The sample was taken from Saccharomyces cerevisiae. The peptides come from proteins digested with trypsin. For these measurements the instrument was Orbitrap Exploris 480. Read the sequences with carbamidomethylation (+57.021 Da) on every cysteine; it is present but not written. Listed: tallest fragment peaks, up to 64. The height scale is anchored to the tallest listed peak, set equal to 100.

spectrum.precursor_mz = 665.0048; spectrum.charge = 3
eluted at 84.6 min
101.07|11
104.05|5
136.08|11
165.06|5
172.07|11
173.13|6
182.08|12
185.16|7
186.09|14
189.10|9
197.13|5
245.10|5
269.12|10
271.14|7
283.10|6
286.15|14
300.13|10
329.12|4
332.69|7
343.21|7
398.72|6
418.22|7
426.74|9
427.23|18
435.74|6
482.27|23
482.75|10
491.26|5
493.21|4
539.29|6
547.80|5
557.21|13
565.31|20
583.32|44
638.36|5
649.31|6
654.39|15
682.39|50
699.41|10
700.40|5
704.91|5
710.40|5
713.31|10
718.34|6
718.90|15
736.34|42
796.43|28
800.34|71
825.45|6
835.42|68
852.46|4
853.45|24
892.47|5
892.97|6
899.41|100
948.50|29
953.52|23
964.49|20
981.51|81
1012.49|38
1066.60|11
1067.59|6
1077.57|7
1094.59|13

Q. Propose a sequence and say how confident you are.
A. ERPVTVNGQIVSRPMM[+15.9949]Y (confidence 0.85); or ERPVTVNGQIVSRPM[+15.9949]MY (confidence 0.15)
Positional isomers that this scan does not fully resolve.

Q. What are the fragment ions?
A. {"101.07": "imm. Q", "104.05": "imm. M", "136.08": "imm. Y", "172.07": "internal-NG", "182.08": "y_1", "186.09": "internal-GQ", "197.13": "internal-PV", "269.12": "b_2-17", "271.14": "internal-VNG", "286.15": "b_2", "300.13": "internal-NGQ", "329.12": "y_2", "332.69": "b_6-18^2", "343.21": "internal-VSR", "398.72": "b_7^2", "418.22": "b_8-18^2", "427.23": "b_8^2", "482.27": "b_4", "491.26": "b_9^2", "493.21": "y_4-64", "539.29": "b_10-17^2", "547.80": "b_10^2", "557.21": "y_4", "565.31": "b_5-18", "583.32": "b_5", "649.31": "y_5-64", "654.39": "a_6", "682.39": "b_6", "713.31": "y_5", "718.90": "b_13^2", "736.34": "y_6-64", "796.43": "b_7", "800.34": "y_6", "825.45": "a_8", "835.42": "y_7-64", "853.45": "b_8", "899.41": "y_7", "948.50": "y_8-64", "953.52": "a_9", "964.49": "b_9-17", "981.51": "b_9", "1012.49": "y_8", "1066.60": "a_10", "1077.57": "b_10-17", "1094.59": "b_10"}

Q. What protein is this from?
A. Dihydrolipoyllysine-residue succinyltransferase component of 2-oxoglutarate dehydrogenase complex, mitochondrial (KGD2, P19262), residues 412 to 428.

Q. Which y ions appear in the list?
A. y1, y2, y4, y5, y6, y7 and y8.

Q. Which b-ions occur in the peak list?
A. b2, b4, b5, b6, b7, b8, b9, b10 and b13.

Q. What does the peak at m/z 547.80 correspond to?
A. The identity of the m/z 547.80 peak is b_10^2: the first 10 residues (ERPVTVNGQI), charge 2+.